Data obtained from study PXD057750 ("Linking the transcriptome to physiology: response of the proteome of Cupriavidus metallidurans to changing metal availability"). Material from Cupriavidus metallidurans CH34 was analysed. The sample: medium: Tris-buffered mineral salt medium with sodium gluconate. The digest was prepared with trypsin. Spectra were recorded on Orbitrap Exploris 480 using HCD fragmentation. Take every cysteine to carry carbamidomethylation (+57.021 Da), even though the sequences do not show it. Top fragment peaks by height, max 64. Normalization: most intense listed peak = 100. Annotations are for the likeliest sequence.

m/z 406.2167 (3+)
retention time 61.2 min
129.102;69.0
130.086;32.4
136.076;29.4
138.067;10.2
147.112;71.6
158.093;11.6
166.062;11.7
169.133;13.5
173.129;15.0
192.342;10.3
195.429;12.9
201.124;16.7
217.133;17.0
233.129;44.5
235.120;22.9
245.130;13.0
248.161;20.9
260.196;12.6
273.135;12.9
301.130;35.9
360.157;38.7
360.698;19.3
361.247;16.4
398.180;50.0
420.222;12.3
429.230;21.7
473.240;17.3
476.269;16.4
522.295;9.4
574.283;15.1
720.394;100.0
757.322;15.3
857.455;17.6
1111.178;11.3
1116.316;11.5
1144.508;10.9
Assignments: y1 (147.112) | y2 (248.161) | y3 (361.247) | y4 (476.269) | y6 (720.394) | y6²⁺ (360.698) | y7 (857.455) | y7²⁺ (429.230) | y1-H2O (129.102) | y1-NH3 (130.086) | y7-H2O²⁺ (420.222) | a2 (169.133) | int(PF-CO) (217.133) | int(HP) (235.120) | int(PF) (245.130) | int(YH-CO) (273.135) | int(YH) (301.130) | int(PFD) (360.157) | int(PYH) (398.180) | int(PFDL) (473.240) | int(PFDLT) (574.283) | imm(Y) (136.076)
Sequence: VPYHPFDLTK
Conf.: very high
Molecular formula: C59H85N13O15; Explained intensity: 77%; Bond coverage: 6 of 9; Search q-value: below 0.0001; Protein's organism: Cupriavidus metallidurans; Observed mass: 1215.628 Da; Order taken from the database: V1-Y3, P5-F6